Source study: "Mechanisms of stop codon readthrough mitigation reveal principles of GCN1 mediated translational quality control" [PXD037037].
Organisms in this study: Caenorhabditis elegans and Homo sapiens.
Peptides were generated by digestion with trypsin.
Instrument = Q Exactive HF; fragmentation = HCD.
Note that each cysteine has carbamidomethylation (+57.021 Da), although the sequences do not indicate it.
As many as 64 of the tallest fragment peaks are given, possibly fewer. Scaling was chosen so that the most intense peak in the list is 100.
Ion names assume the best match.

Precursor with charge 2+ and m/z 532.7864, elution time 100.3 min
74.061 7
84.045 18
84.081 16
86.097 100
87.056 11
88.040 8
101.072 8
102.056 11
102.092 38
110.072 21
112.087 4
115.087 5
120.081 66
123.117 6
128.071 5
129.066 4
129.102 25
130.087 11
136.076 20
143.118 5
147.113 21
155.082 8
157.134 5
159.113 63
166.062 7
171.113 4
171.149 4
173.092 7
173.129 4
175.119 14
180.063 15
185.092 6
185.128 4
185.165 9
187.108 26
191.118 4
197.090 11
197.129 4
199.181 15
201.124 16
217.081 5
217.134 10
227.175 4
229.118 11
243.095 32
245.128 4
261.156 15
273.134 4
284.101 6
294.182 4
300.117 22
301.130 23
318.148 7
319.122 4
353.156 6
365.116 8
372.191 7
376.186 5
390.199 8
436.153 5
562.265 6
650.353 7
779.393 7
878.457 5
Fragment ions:
immonium E-H2O: 84.05
immonium K-NH3: 84.08
immonium L/I: 86.10
immonium N: 87.06
immonium E: 102.06
immonium F: 120.08
y1-H2O: 129.10
y1-NH3: 130.09
y1: 147.11
a2: 159.11
b2: 187.11
y2: 261.16
y3-H2O: 372.19
int(VEF): 376.19
y3: 390.20
y5: 650.35
y6: 779.39
y7: 878.46
Proposed sequence: SVVEFLENK
How sure: 0.99
Alternatives: none in contention
Modified residues: none; Theoretical neutral mass: 1063.5550 Da; Bond coverage: 6 of 8; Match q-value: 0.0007; Source protein: Multifunctional protein pyr-1 (pyr-1, Q18990); Protein's organism: Caenorhabditis elegans; Measured neutral mass: 1063.558 Da; Residues the ladder does not order: S1-V2, F5-L6